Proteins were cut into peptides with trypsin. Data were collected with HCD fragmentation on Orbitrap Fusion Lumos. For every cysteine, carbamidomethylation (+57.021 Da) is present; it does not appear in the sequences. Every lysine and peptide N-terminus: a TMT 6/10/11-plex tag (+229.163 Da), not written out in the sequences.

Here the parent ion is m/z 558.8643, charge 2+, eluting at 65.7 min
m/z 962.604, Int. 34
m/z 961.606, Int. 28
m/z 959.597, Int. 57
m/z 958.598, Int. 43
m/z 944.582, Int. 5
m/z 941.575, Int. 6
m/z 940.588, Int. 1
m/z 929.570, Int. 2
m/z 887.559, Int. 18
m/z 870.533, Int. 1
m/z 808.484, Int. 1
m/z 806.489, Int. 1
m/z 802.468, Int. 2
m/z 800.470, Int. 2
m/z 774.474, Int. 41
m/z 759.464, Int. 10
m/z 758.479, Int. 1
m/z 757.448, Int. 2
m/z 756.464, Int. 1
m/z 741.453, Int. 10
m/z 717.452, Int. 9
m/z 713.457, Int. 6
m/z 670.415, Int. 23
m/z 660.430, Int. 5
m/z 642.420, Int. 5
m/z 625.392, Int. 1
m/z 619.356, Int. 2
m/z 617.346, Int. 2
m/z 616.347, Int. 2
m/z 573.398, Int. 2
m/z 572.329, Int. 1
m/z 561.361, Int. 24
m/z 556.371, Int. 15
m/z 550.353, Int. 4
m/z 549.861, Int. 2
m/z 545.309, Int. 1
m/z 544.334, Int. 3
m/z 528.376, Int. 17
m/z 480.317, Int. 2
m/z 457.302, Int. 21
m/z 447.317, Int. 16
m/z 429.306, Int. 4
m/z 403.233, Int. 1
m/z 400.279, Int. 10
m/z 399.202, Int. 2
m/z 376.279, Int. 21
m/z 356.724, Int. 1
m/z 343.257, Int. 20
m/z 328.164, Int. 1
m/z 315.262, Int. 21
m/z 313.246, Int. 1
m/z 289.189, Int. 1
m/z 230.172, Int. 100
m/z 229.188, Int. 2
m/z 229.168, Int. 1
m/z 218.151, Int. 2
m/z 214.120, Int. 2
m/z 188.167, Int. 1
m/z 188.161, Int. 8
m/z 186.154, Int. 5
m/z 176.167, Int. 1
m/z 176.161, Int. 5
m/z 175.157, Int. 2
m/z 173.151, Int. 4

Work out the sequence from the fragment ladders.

Neutral mass 1115.714 Da (precursor m/z 558.8643, 2+).

y ions: C-terminus first, starting mass water plus a proton (19.018):
y1 376.279: +357.261 = K(+229.16)
y2 447.317: +71.038 = A
y3 561.361: +114.044 = N
y4 660.430: +99.069 = V
y5 717.452: +57.022 = G
y6 774.474: +57.022 = G
Between the last y ion and the whole peptide (MH+): 342.25 = L/I with the terminal +229.16

The b series is read from the N-terminus and starts from a proton (1.007):
b1 343.257: +342.250 = L/I with the terminal +229.16
b2 400.279: +57.022 = G
b3 457.302: +57.023 = G
b4 556.371: +99.069 = V
b5 670.415: +114.044 = N
b6 741.453: +71.038 = A
How far from the last b ion to MH+ minus water? 357.26 = K(+229.16)

The spectrum is assigned to LGGVNAK, calculated mass 1115.707 Da. Telling L from I takes more than these masses.

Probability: 99%
Labelled peaks: 214.120 (internal-GGV), 230.172 (tag ion), 315.262 (a1), 328.164 (internal-GGVN), 343.257 (b1), 376.279 (y1), 400.279 (b2), 429.306 (a3), 447.317 (y2), 457.302 (b3), 528.376 (a4), 544.334 (y3-NH3), 549.861 (parent-H2O++), 550.353 (parent-NH3++), 556.371 (b4), 561.361 (y3), 642.420 (y4-H2O), 660.430 (y4), 670.415 (b5), 713.457 (a6), 717.452 (y5), 741.453 (b6), 757.448 (y6-NH3), 774.474 (y6)